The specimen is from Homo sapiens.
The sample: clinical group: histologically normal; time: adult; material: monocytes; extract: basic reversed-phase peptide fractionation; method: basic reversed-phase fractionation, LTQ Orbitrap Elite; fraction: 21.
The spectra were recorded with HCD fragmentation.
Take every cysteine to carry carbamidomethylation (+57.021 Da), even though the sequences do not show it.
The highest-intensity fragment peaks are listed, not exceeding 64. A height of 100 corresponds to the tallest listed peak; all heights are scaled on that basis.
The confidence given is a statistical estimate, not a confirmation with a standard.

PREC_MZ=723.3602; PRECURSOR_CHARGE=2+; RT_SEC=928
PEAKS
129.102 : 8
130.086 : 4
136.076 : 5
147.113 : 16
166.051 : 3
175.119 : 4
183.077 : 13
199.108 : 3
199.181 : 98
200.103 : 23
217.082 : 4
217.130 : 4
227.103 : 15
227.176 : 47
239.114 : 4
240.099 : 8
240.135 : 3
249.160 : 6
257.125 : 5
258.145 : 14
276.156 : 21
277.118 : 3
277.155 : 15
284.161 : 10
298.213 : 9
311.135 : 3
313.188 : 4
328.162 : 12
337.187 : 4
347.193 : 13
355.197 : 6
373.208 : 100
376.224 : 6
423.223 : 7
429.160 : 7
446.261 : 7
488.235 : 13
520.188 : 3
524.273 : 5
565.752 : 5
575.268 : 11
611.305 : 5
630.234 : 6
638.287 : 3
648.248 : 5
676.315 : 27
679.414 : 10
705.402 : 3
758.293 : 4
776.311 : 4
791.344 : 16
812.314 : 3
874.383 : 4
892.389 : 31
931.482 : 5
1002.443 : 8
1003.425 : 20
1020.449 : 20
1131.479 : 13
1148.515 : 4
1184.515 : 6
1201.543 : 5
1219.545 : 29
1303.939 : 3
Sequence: LIAQQTDTSDPEK
Certainty: 99%
Modified residues: none | Elemental formula: C60H100N16O25 | Monoisotopic mass: 1444.7046 Da | Precursor error: +0.9 ppm | Intensity explained: 77% | Bonds covered: 11 of 12 | Source protein: Ran GTPase-activating protein 1 (RANGAP1, P46060) | Residues: 456-468 | Precursor neutral mass: 1444.706 Da | Order not fixed by the main ion series: none
Peak annotations: y1-H2O 129.102; y1-NH3 130.086; y1 147.113; internal PE-CO 199.108; a2 199.181; internal AQ 200.103; internal TD 217.082; internal PE 227.103; b2 227.176; internal QQ 257.125; y2-H2O 258.145; y2 276.156; b3 298.213; internal IAQ 313.188; internal AQQ 328.162; y3-H2O 355.197; y3 373.208; internal SDPE 429.160; y4 488.235; y10-H2O++ 565.752; y5 575.268; y6 676.315; y7 791.344; y8-H2O 874.383; y8 892.389; y9-H2O 1002.443; y9-NH3 1003.425; y9 1020.449; y10-NH3 1131.479; y10 1148.515; y11-H2O 1201.543; y11 1219.545